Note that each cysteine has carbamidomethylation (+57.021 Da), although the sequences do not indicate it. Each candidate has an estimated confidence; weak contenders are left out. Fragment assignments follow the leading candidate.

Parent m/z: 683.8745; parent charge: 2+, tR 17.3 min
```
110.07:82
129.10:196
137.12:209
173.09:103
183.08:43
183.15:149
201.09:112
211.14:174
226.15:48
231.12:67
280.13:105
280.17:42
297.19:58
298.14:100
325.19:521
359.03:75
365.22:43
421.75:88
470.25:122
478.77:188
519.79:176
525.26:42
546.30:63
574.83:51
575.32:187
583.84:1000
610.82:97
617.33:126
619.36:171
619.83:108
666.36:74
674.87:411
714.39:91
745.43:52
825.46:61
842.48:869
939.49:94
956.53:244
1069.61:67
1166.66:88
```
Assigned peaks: 546.30 = y4, 617.33 = y5, 745.43 = y6, 842.48 = y7, 421.75 = y7^2, 956.53 = y8, 478.77 = y8^2, 1069.61 = y9, 1166.66 = y10, 583.84 = y10^2, 619.36 = y11^2, 201.09 = b2, 298.14 = b3, 610.82 = b11^2, 129.10 = y1-H2O, 825.46 = y7-NH3, 939.49 = y8-NH3, 470.25 = y8-NH3^2, 574.83 = y10-H2O^2, 575.32 = y10-NH3^2, 183.08 = b2-H2O, 280.13 = b3-H2O, 173.09 = a2, 674.87 = parent-H2O^2, 183.15 = internal-PL-CO, 211.14 = internal-PL, 226.15 = internal-PK, 297.19 = internal-PKA, 325.19 = internal-PLN
Potential peptides:
1. EAPLNPKANREK (almost certain)
Mass error: -1.5 ppm; Backbone bonds with an ion: 9 of 11

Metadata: Sample: Homo sapiens. Sample conditions: strain: MCF-7; material: cell lysate; method: SILAC, Q Exactive; silac pair: MCF-7 vs MCF-7 control. Fragmentation was carried out by HCD.